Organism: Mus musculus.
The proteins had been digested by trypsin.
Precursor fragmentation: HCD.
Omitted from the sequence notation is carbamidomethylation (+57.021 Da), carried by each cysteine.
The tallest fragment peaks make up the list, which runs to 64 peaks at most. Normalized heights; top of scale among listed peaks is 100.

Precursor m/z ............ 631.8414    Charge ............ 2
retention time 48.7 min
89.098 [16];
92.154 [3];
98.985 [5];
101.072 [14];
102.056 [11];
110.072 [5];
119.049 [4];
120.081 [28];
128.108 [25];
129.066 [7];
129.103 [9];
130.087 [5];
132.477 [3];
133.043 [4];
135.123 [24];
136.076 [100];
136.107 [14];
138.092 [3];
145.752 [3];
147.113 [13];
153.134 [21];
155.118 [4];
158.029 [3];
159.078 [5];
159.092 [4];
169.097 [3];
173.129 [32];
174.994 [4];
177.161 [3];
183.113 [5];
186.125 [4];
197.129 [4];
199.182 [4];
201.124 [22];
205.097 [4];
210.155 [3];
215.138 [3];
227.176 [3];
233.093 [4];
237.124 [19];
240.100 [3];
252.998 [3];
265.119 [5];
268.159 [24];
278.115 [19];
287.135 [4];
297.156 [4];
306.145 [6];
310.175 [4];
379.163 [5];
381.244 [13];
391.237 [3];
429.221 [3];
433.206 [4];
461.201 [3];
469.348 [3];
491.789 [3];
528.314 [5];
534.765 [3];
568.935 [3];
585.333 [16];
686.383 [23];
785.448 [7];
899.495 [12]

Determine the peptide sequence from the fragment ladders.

The precursor at m/z 631.8414 with charge 2+ has a neutral mass of 1261.668 Da.

Start at 19.018 (water plus a proton) and follow the y series from the C-terminus:
y1 153.134: +134.116 = K(+6.02)
y2 268.159: +115.025 = D
y3 381.244: +113.085 = L/I
y4 528.314: +147.070 = F
y5 585.333: +57.019 = G
y6 686.383: +101.050 = T
y7 785.448: +99.065 = V
y8 899.495: +114.047 = N
The gap from the last y ion to the whole peptide (MH+) is 363.18, which corresponds to a stretch of undetermined residues

Together the steps give {363.18}NVTGFLDK[+6.0201], with each open stretch written as its mass. Read L as L or I.

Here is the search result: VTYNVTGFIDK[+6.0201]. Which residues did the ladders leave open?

- VTY: calculated 363.179, observed 363.18
Calculated mass 1261.665 Da; observed 1261.668 Da.

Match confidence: 0.99
Fragment assignments: imm. F at 120.081 | y1-18 at 135.123 | imm. Y at 136.076 | y1-17 at 136.107 | y1 at 153.134 | internal-TG at 159.078 | a2 at 173.129 | b2-18 at 183.113 | b2 at 201.124 | internal-GF at 205.097 | internal-TY-28 at 237.124 | internal-TY at 265.119 | y2 at 268.159 | internal-YN at 278.115 | internal-TGF at 306.145 | internal-TYN at 379.163 | y3 at 381.244 | internal-GFID at 433.206 | b4-17 at 461.201 | y4 at 528.314 | y5 at 585.333 | y6 at 686.383 | y7 at 785.448 | y8 at 899.495